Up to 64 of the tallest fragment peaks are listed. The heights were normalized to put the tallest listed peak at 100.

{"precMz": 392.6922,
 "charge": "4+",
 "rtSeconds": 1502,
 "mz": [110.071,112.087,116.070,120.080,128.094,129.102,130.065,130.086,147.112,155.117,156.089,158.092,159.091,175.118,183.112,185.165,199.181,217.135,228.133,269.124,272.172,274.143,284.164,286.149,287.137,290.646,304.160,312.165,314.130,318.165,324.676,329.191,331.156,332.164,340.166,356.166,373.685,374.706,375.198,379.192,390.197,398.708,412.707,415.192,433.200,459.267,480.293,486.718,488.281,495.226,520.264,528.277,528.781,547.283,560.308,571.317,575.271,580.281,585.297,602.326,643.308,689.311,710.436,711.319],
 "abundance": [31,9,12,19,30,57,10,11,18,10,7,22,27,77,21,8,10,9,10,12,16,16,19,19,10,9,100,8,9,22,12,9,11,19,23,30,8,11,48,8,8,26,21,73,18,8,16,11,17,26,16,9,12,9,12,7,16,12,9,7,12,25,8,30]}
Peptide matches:
#1 NKHEAMITDLE[Dehydrated]ER, outside chance
#2 NKHEAMITD[Dehydrated]LEER, outside chance
#3 NKHEAMIT[Dehydrated]DLEER, outside chance
#4 NKHEAMITDLEE[Dehydrated]R, outside chance
The fragments leave the site open.
Neutral mass: 1566.740 Da
Peak identities for the first candidate: Imm-H = 110.071, Imm-R-NH3 = 112.087, y1-NH3 = 158.092, y1 = 175.118, y2-H2O = 286.149, y2-NH3 = 287.137, b5 2+ = 290.646, y2 = 304.160, b6 2+ = 356.166, b7 2+ = 412.707, y3 = 415.192, y4 = 528.277, b5 = 580.281, y5 = 643.308, b6 = 711.319

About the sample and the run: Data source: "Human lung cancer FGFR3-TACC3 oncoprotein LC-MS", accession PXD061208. Organism(s): Homo sapiens. Cleaved with trypsin. The fragmentation method was HCD, and the measurements were made on Orbitrap Exploris 480.